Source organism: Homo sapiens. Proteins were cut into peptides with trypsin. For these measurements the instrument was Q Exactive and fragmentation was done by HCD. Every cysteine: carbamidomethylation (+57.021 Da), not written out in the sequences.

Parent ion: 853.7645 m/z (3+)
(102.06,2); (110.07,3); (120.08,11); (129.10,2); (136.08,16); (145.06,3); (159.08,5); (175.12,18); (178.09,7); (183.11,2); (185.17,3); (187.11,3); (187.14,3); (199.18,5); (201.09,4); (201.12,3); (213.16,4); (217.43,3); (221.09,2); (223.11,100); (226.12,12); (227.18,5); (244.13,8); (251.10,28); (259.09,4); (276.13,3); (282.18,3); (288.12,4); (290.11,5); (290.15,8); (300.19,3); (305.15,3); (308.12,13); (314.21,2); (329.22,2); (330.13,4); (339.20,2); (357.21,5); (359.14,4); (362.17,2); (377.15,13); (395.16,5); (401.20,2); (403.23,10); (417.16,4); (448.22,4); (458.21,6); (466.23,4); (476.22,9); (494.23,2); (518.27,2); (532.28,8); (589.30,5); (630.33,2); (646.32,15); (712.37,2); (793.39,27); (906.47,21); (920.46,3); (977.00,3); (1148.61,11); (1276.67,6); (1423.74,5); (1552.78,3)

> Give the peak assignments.
y1 at 175.12, y2 at 290.15, y3 at 403.23, y4 at 532.28, y5 at 646.32, y6 at 793.39, y7 at 906.47, y8 at 1148.61, y9 at 1276.67, y10 at 1423.74, y10 2+ at 712.37, y11 at 1552.78, y14 2+ at 920.46, y15 2+ at 977.00, b2 at 251.10, b3 at 308.12, b4 at 395.16, b5 at 494.23, b3-H2O at 290.11, b4-H2O at 377.15, b5-H2O at 476.22, b6-H2O at 589.30, a2 at 223.11, a5 at 466.23, internal GS at 145.06, internal SA at 159.08, internal LS-H2O at 183.11, internal VL-CO at 185.17, internal SV at 187.11, internal LL-CO at 199.18, internal AE at 201.09, internal LS at 201.12, internal VL at 213.16, internal YG at 221.09, internal GSV-H2O at 226.12, internal LL at 227.18, internal GSV at 244.13, internal EE at 259.09, internal FQ at 276.13, internal SVL-H2O at 282.18, internal SAE at 288.12, internal SVL at 300.19, internal LLS at 314.21, internal AEE at 330.13, internal GSVL at 357.21, internal LSAE at 401.20, internal SAEE at 417.16, internal FQK[+114.0429] at 518.27, imm E at 102.06, imm F at 120.08, imm Y at 136.08

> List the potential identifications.
SYGSVLLSAEEFQK[+114.0429]LFNELDR (prob. 99%)

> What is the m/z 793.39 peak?
The ion y6 gives the peak at m/z 793.39; it corresponds to the last 6 residues (FNELDR), charge 1+.